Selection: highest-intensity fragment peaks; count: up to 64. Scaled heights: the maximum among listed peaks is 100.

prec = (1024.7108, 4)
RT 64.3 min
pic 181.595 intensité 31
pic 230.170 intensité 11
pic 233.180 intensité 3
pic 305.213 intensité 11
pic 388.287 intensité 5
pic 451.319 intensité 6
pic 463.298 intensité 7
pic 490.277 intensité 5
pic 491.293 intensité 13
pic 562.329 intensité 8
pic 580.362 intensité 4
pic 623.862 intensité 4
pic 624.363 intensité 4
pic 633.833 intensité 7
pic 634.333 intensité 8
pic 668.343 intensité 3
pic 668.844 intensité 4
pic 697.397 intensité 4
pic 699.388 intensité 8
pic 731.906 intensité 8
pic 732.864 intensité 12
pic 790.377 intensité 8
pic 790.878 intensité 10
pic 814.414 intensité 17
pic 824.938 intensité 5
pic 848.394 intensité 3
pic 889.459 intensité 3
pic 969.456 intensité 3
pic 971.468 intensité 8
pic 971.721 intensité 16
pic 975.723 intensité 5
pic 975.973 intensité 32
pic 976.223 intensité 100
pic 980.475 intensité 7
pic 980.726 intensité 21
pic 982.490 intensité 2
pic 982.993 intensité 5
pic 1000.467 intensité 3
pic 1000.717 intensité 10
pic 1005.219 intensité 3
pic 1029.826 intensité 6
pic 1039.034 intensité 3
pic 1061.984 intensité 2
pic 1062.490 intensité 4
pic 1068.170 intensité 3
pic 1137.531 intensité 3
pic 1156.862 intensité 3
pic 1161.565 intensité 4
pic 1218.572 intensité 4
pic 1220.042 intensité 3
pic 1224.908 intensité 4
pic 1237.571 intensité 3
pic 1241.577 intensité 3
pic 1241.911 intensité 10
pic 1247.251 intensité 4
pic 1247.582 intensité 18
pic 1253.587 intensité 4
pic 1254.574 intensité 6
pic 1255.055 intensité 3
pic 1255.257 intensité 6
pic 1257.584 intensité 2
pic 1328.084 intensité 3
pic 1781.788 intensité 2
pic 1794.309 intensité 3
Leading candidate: (tmtpro)-WAHDK(tmtpro)FS(ph)GEEGEIEDDES(ph)GTENREEK(tmtpro) (probable); (tmtpro)-WAHDK(tmtpro)FS(ph)GEEGEIEDDESGT(ph)ENREEK(tmtpro) (outside chance)
Too few site-determining ions to place the modification firmly.
PTMs: a TMTpro tag on the N-terminus, a TMTpro tag on K5, phosphorylation on S7, phosphorylation on S18 and a TMTpro tag on K26
Molecular formula: C149[13C]21H260N38[15N]6O68P2
Monoisotopic mass: 4094.8241 Da
Precursor error: -2.5 ppm
Bonds covered: 10 of 25
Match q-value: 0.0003
Protein: Thyroid hormone receptor-associated protein 3 (Thrap3, Q569Z6)
Protein positions: 918-943
Residues whose order the peaks leave open: S7-S18, G19-E21, N22-E24
Annotated peaks (top candidate):
pic 181.595 intensité 31 <none>
pic 230.170 intensité 11 <none>
pic 233.180 intensité 3 <none>
pic 305.213 intensité 11 <intact tag>
pic 388.287 intensité 5 <none>
pic 451.319 intensité 6 <y1>
pic 463.298 intensité 7 <a1>
pic 490.277 intensité 5 <y5^2>
pic 491.293 intensité 13 <b1>
pic 562.329 intensité 8 <b2>
pic 580.362 intensité 4 <y2>
pic 623.862 intensité 4 <b5^2>
pic 624.363 intensité 4 <b5^2+i>
pic 633.833 intensité 7 <y8^2>
pic 634.333 intensité 8 <y8^2+i>
pic 668.343 intensité 3 <y9-H3PO4^2>
pic 668.844 intensité 4 <y9-H3PO4^2+i>
pic 697.397 intensité 4 <b6^2>
pic 699.388 intensité 8 <b3>
pic 731.906 intensité 8 <b7-H3PO4^2>
pic 732.864 intensité 12 <y10-H3PO4^2>
pic 790.377 intensité 8 <y11-H3PO4^2>
pic 790.878 intensité 10 <y11-H3PO4^2+i>
pic 814.414 intensité 17 <b4>
pic 824.938 intensité 5 <b9-H3PO4^2>
pic 848.394 intensité 3 <none>
pic 889.459 intensité 3 <b10-H3PO4^2>
pic 969.456 intensité 3 <none>
pic 971.468 intensité 8 <none>
pic 971.721 intensité 16 <none>
pic 975.723 intensité 5 <none>
pic 975.973 intensité 32 <none>
pic 976.223 intensité 100 <none>
pic 980.475 intensité 7 <none>
pic 980.726 intensité 21 <none>
pic 982.490 intensité 2 <b12-H3PO4^2>
pic 982.993 intensité 5 <b12-H3PO4^2+i>
pic 1000.467 intensité 3 <none>
pic 1000.717 intensité 10 <none>
pic 1005.219 intensité 3 <none>
pic 1029.826 intensité 6 <none>
pic 1039.034 intensité 3 <b13-H3PO4^2>
pic 1061.984 intensité 2 <y16-H3PO4^2>
pic 1062.490 intensité 4 <y16-H3PO4^2+i>
pic 1068.170 intensité 3 <none>
pic 1137.531 intensité 3 <none>
pic 1156.862 intensité 3 <none>
pic 1161.565 intensité 4 <none>
pic 1218.572 intensité 4 <b16-H3PO4^2>
pic 1220.042 intensité 3 <none>
pic 1224.908 intensité 4 <none>
pic 1237.571 intensité 3 <none>
pic 1241.577 intensité 3 <none>
pic 1241.911 intensité 10 <none>
pic 1247.251 intensité 4 <none>
pic 1247.582 intensité 18 <none>
pic 1253.587 intensité 4 <none>
pic 1254.574 intensité 6 <none>
pic 1255.055 intensité 3 <none>
pic 1255.257 intensité 6 <none>
pic 1257.584 intensité 2 <none>
pic 1328.084 intensité 3 <none>
pic 1781.788 intensité 2 <none>
pic 1794.309 intensité 3 <none>

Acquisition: The material is from Mus musculus. For digestion, trypsin was used. Peptide fragmentation: HCD.